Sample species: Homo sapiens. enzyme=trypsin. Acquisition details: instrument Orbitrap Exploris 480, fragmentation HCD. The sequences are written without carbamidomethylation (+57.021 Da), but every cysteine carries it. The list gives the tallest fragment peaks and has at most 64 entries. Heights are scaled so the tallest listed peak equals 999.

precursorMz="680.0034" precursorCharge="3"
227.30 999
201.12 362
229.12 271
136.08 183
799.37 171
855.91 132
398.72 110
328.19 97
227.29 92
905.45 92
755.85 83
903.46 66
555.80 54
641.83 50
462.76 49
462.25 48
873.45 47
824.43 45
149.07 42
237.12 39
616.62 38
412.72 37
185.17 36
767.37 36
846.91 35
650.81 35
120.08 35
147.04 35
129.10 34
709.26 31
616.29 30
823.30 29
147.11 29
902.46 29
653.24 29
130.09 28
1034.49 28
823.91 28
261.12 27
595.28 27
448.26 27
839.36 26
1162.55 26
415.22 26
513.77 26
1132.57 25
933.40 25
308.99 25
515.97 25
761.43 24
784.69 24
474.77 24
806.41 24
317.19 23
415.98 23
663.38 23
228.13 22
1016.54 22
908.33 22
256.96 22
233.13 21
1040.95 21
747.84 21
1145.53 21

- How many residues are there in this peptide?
  17 residues long.

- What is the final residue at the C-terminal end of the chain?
  Lysine, written K.

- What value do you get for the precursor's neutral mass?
  2036.988 Da, the result of (m/z minus 1.00728) times 3.

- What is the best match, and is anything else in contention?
  DLVLSPNHQYLYAM[Oxidation]TEK
Certainty: 0.99

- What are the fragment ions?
  129.10: y1-H2O; 130.09: y1-NH3; 136.08: immonium Y; 147.11: y1; 201.12: a2; 229.12: b2; 328.19: b3; 595.28: y5; 755.85: y12++; 767.37: y13-CH4SO++; 799.37: y13++; 823.91: y14-CH4SO++; 846.91: y14-H2O++; 855.91: y14++; 873.45: y15-CH4SO++; 905.45: y15++; 1034.49: y8; 1145.53: y9-NH3; 1162.55: y9